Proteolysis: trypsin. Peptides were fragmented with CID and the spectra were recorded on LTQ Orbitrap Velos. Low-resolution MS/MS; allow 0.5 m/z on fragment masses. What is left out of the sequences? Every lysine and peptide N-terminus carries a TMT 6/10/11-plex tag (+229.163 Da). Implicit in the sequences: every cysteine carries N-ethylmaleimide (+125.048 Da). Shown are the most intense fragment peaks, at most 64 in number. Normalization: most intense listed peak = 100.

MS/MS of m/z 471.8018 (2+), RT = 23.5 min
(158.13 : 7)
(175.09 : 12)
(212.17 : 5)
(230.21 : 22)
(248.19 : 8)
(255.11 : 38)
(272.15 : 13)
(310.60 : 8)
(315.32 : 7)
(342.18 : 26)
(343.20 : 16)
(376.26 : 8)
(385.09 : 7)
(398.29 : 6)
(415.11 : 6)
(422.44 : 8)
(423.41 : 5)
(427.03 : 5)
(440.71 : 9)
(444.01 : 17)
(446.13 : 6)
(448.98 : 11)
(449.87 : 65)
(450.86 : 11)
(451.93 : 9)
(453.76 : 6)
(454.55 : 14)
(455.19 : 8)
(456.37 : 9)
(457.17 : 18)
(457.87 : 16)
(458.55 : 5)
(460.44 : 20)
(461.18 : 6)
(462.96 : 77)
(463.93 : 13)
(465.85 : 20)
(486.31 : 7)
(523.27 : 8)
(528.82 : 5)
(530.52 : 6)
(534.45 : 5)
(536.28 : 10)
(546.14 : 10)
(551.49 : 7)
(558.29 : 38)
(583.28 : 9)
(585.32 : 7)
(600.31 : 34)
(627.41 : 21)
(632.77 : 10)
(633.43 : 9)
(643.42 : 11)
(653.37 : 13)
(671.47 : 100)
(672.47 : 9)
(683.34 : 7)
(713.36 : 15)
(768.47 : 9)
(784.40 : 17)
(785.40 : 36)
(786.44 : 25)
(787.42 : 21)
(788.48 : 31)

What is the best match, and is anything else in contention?
IAGSLPR
Chance of being right: 95%

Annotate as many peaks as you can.
y1-NH3 = 158.13, y1 = 175.09, y2-NH3 = 255.11, y2 = 272.15, a1 = 315.32, b1 = 343.20, y3 = 385.09, y4-NH3 = 455.19, prec-H2O²⁺ = 462.96, b4 = 558.29, y6-NH3 = 583.28, y6 = 600.31, a5 = 643.42, b5-H2O = 653.37, b5 = 671.47, b5 M+1 = 672.47, b6 = 768.47

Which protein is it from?
Nesprin-2 (Syne2, Q6ZWQ0), residues 1480 to 1486.

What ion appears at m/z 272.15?
At m/z 272.15 the ion is y2, which denotes the last 2 residues (PR), charge 1+.

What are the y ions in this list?
y1, y2, y3 and y6.